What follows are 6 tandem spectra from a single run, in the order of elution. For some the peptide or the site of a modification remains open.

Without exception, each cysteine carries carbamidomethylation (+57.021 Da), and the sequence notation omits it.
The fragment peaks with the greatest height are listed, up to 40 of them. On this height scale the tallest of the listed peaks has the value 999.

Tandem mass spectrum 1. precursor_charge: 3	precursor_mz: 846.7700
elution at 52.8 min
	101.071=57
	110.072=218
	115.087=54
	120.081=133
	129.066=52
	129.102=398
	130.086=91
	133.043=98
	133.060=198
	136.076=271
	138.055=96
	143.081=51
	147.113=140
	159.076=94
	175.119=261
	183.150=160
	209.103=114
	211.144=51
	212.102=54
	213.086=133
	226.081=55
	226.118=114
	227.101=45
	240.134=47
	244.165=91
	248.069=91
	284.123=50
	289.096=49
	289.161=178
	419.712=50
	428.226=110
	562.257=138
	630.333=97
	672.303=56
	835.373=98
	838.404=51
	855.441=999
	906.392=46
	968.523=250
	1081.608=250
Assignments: 175.12 = y1, 289.16 = y2, 630.33 = y5, 855.44 = y7, 428.23 = y7++, 968.52 = y8, 1081.61 = y9, 211.14 = b2, 672.30 = b12++, 838.40 = y7-NH3, 419.71 = y7-NH3++, 183.15 = a2, 226.12 = internal PQ, 248.07 = internal SC, 289.10 = internal CQ, 101.07 = Q immonium, 133.04 = C(cam) immonium
Leading candidate: PIKNTNDANSCQIIIPQNQVNR picked at isotope +1
Match confidence: 90%
Bonds covered: 8 of 21 | Precursor neutral mass: 2537.288 Da (M+1 peak)

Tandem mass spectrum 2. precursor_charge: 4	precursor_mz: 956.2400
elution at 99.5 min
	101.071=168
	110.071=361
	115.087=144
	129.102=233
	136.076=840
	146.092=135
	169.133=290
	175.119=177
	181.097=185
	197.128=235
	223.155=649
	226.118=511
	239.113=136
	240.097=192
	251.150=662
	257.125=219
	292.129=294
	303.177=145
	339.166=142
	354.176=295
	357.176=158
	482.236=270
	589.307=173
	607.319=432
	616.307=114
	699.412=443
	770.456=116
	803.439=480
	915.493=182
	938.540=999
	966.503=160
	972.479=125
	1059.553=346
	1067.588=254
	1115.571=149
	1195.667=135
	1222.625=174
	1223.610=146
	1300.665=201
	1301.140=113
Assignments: 175.12 = y1, 303.18 = y2, 699.41 = y6, 770.46 = y7, 938.54 = y9, 1067.59 = y10, 1195.67 = y11, 1059.55 = y20++, 251.15 = b2, 607.32 = b6, 803.44 = b8, 966.50 = b9, 1222.63 = b11, 589.31 = b6-H2O, 223.16 = a2, 169.13 = internal PV-CO, 197.13 = internal PV, 226.12 = internal QP, 257.13 = internal QQ, 292.13 = internal YQ, 354.18 = internal QQP, 357.18 = internal PTSA, 482.24 = internal QQPQ, 616.31 = internal PVYQQ, 101.07 = Q immonium, 110.07 = H immonium, 136.08 = Y immonium
Leading candidate: HIPTSAPVYQQPQQQPVAQSYGGYKEPAAPVSIQR picked at isotope +1
Match confidence: 50%
Also possible: HIPTSAPVYQQPQQ[Deamidated]QPVAQSYGGYKEPAAPVSIQR 10%; HIPTSAPVYQQPQQQ[Deamidated]PVAQSYGGYKEPAAPVSIQR 10%; HIPTSAPVYQQPQ[Deamidated]QQPVAQSYGGYKEPAAPVSIQR 10%
Precursor neutral mass: 3820.931 Da (M+1 peak)

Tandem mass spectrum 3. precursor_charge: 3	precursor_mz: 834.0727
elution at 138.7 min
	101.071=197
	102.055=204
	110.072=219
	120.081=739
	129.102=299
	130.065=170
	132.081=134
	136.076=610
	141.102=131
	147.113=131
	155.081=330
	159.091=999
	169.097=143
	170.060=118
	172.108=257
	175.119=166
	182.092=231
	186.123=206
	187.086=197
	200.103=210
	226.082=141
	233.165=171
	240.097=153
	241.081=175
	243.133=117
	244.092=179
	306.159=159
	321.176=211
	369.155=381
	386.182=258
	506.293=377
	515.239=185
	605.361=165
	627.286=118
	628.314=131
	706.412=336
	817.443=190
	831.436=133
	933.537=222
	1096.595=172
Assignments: 506.29 = y5, 605.36 = y6, 706.41 = y7, 933.54 = y9, 1096.60 = y10, 200.10 = b2, 386.18 = b3, 186.12 = y2-H2O, 817.44 = y8-NH3, 182.09 = b2-H2O, 369.16 = b3-NH3, 515.24 = b4-H2O, 101.07 = a1, 172.11 = a2, 226.08 = internal EN-H2O, 243.13 = internal IE, 244.09 = internal EN, 102.06 = E immonium, 120.08 = F immonium, 136.08 = Y immonium, 159.09 = W immonium
Leading candidate: QAWFIENEEQEYVQTVKSSKG
Match confidence: 90%
Bonds covered: 7 of 20 | Precursor neutral mass: 2499.196 Da

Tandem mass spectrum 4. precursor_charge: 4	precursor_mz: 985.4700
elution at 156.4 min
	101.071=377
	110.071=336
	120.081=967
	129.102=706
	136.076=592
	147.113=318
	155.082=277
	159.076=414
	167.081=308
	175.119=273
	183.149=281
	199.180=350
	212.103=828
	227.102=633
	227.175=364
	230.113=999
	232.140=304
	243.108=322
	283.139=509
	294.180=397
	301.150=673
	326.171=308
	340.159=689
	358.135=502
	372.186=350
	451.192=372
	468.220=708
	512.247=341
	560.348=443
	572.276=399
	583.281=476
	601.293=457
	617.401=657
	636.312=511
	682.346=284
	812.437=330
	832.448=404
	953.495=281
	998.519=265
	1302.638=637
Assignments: 147.11 = y1, 560.35 = y5, 812.44 = y7, 998.52 = y8, 159.08 = b2, 230.11 = b3, 301.15 = b4, 601.29 = b7, 129.10 = y1-H2O, 212.10 = b3-H2O, 283.14 = b4-H2O, 512.25 = b6-H2O, 583.28 = b7-H2O, 682.35 = b8-H2O, 227.10 = internal PE, 243.11 = internal NQ, 326.17 = internal PEV, 340.16 = internal PNQ, 372.19 = internal AATQ, 468.22 = internal PNQQ, 636.31 = internal PAPNQQ, 101.07 = Q immonium, 110.07 = H immonium, 120.08 = F immonium
Leading candidate: SAAATQAVPAPNQQPEVFCNQIFIN[Deamidated]NEWHDAVSRK
Match confidence: 25%
Also possible: SAAATQAVPAPNQQPEVFCN[Deamidated]QIFINNEWHDAVSRK 20%; SAAATQAVPAPNQQPEVFCNQIFINN[Deamidated]EWHDAVSRK 20%; SAAATQAVPAPNQQPEVFCNQ[Deamidated]IFINNEWHDAVSRK 15%
Positional isomers that this scan does not fully resolve.
Precursor neutral mass: 3937.851 Da

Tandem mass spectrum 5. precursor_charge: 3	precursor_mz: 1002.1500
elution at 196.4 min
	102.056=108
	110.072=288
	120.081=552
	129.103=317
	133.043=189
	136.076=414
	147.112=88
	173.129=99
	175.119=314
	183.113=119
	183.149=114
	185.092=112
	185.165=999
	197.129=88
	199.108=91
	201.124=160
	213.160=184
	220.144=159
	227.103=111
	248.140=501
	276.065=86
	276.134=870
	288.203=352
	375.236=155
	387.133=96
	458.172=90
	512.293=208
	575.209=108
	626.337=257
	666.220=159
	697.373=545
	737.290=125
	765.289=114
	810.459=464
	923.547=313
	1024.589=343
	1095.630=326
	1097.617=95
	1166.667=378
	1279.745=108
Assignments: 175.12 = y1, 288.20 = y2, 375.24 = y3, 512.29 = y4, 626.34 = y5, 697.37 = y6, 810.46 = y7, 923.55 = y8, 1024.59 = y9, 1095.63 = y10, 1166.67 = y11, 1279.75 = y12, 248.14 = y4-NH3++, 173.13 = internal SL-CO, 183.11 = internal SL-H2O, 201.12 = internal SL, 276.07 = internal DC, 110.07 = H immonium, 133.04 = C(cam) immonium
Leading candidate: [Acetyl]-LWLADCDVSDSSCSSLAATLLANHSLR
Match confidence: 90%
Bonds covered: 12 of 26 | Precursor neutral mass: 3003.428 Da

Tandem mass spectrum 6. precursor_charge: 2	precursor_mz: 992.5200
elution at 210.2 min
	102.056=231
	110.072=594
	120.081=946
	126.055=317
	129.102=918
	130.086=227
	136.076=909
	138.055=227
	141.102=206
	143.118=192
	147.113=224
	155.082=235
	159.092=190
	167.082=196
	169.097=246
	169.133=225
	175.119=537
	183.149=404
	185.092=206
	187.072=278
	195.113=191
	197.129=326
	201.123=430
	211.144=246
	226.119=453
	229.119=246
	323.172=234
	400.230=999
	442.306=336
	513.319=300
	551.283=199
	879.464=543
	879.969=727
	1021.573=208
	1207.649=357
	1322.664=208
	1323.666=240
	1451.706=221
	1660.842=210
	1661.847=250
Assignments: 175.12 = y1, 400.23 = y4, 513.32 = y5, 1021.57 = y9, 1207.65 = y11, 1322.66 = y12, 879.46 = y16++, 226.12 = b3, 323.17 = b4, 551.28 = internal PPIQD, 102.06 = E immonium, 120.08 = F immonium, 879.97 = y16++ isotope, 1323.67 = y12 isotope
Leading candidate: AGPPPIQDGEFTFLLPAGR picked at isotope +1
Match confidence: 65%
Also possible: AGPPPIQ[Deamidated]DGEFTFLLPAGR 20%
Either deamidation, or the instrument picked a heavier isotope.
Precursor neutral mass: 1983.025 Da (M+1 peak)

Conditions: organism=Homo sapiens. Conditions of this sample: strain: HUVEC (primary human umbilical vein endothelial cells); material: endothelial cells; treatment: interleukin 1-beta; extract: cytoplasmic fraction; method: Q Exactive, data-dependent acquisition, label-free. Fragmentation method: HCD.